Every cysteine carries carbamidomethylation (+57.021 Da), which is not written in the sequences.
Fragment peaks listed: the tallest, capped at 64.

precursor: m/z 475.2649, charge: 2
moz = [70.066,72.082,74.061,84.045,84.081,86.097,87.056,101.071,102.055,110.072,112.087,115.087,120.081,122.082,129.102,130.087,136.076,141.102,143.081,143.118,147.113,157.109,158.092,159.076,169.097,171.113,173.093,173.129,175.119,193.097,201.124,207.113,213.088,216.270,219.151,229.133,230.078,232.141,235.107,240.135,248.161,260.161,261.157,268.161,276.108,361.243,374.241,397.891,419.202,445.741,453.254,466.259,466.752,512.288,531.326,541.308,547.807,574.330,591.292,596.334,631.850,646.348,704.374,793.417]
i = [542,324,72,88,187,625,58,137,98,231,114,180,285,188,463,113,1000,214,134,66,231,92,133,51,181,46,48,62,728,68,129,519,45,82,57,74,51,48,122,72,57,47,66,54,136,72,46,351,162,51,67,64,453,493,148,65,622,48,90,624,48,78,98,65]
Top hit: RFDTALAR 0.99
Elemental formula: C41H68N14O12
Precursor error: +1.2 ppm
Explained intensity: 27%
Backbone bonds with an ion: 6 of 7
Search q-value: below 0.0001
Protein match: SART-1 family protein (Esi_0010_0137, D8LC27)
Measured neutral mass: 948.515 Da
Stretches of unproven order: T4-A5
Matched peaks: 74.06 -> Imm-T, 86.10 -> Imm-L/I, 112.09 -> Imm-R-NH3, 120.08 -> Imm-F, 157.11 -> y1-H2O, 158.09 -> y1-NH3, 175.12 -> y1, 229.13 -> y2-NH3, 419.20 -> b3, 466.26 -> precursor-H2O²⁺, 466.75 -> precursor-NH3²⁺, 531.33 -> y5, 591.29 -> b5, 646.35 -> y6, 704.37 -> b6, 793.42 -> y7

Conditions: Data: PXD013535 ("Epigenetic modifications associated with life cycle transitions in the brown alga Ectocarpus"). The sample under study is from Ectocarpus siliculosus. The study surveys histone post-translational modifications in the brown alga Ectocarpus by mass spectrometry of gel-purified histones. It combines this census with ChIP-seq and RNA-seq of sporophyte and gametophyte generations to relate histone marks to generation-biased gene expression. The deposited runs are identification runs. The sample: strain: Ec32; material: histones from isolated nuclei; extract: acid-extracted histones, SDS-PAGE gel band, protease digest. The sample was digested using trypsin. MS2 spectra: HCD, acquired on Q Exactive HF-X.